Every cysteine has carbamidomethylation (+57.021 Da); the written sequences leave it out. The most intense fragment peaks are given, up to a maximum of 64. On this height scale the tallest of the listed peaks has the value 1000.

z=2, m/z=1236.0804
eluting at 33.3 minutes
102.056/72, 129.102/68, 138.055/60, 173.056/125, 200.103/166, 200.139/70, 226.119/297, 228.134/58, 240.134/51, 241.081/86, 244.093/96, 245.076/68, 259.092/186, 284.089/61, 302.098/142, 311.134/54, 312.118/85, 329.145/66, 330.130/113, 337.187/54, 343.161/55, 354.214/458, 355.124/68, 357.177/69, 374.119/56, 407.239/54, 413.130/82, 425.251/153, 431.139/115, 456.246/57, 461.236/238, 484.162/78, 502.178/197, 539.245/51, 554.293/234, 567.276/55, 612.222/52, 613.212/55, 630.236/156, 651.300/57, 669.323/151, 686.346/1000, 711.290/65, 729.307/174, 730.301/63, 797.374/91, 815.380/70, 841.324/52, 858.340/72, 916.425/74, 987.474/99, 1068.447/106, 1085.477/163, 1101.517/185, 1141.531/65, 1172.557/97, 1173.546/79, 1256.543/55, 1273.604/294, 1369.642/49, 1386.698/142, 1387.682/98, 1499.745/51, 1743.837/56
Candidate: GDEEAQVENLITANATEPQKAEN
Estimated probability: 99%
Runners-up: none found
Modified residues: none; Elemental formula: C101H163N29O43; Monoisotopic mass: 2470.1460 Da; Explained intensity: 88%; Bonds covered: 16 of 22; Protein: FXYD domain-containing ion transport regulator 6 (FXYD6, Q9H0Q3); Organism: Homo sapiens; Precursor neutral mass: 2470.146 Da; Residues the ladder does not order: G1-D2, N9-L10, P18-Q19, K20-N23
Fragment matches:
102.056/72 [imm(E)], 129.102/68 [n/a], 138.055/60 [n/a], 173.056/125 [b2], 200.103/166 [internal-AQ], 200.139/70 [internal-KA], 226.119/297 [internal-PQ], 228.134/58 [internal-QV], 240.134/51 [n/a], 241.081/86 [internal-EE-H2O], 244.093/96 [y2-H2O], 245.076/68 [y2-NH3], 259.092/186 [internal-EE], 284.089/61 [b3-H2O], 302.098/142 [b3], 311.134/54 [internal-EAQ-H2O], 312.118/85 [internal-EEA-H2O], 329.145/66 [internal-EAQ], 330.130/113 [internal-EEA], 337.187/54 [n/a], 343.161/55 [internal-VEN], 354.214/458 [internal-PQK], 355.124/68 [n/a], 357.177/69 [internal-QVE], 374.119/56 [internal-DEE], 407.239/54 [n/a], 413.130/82 [b4-H2O], 425.251/153 [internal-PQKA], 431.139/115 [b4], 456.246/57 [internal-VENL], 461.236/238 [y4], 484.162/78 [b5-H2O], 502.178/197 [b5], 539.245/51 [n/a], 554.293/234 [internal-PQKAE], 567.276/55 [n/a], 612.222/52 [b6-H2O], 613.212/55 [b6-NH3], 630.236/156 [b6], 651.300/57 [n/a], 669.323/151 [y6-NH3], 686.346/1000 [y6], 711.290/65 [b7-H2O], 729.307/174 [b7], 730.301/63 [n/a], 797.374/91 [y7-H2O], 815.380/70 [y7], 841.324/52 [b8-NH3], 858.340/72 [b8], 916.425/74 [y8], 987.474/99 [y9], 1068.447/106 [b10-NH3], 1085.477/163 [b10], 1101.517/185 [y10], 1141.531/65 [y21-NH3++], 1172.557/97 [y11], 1173.546/79 [n/a], 1256.543/55 [n/a], 1273.604/294 [y12], 1369.642/49 [y13-NH3], 1386.698/142 [y13], 1387.682/98 [n/a], 1499.745/51 [n/a], 1743.837/56 [n/a]

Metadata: Sample origin: Homo sapiens. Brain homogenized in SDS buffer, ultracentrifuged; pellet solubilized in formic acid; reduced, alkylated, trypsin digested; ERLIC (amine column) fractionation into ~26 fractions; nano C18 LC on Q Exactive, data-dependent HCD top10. The sample: run type: fraction series; material: post-mortem brain tissue; clinical group: dementia; fraction: ERLIC fraction 17. Ions fragmented via HCD.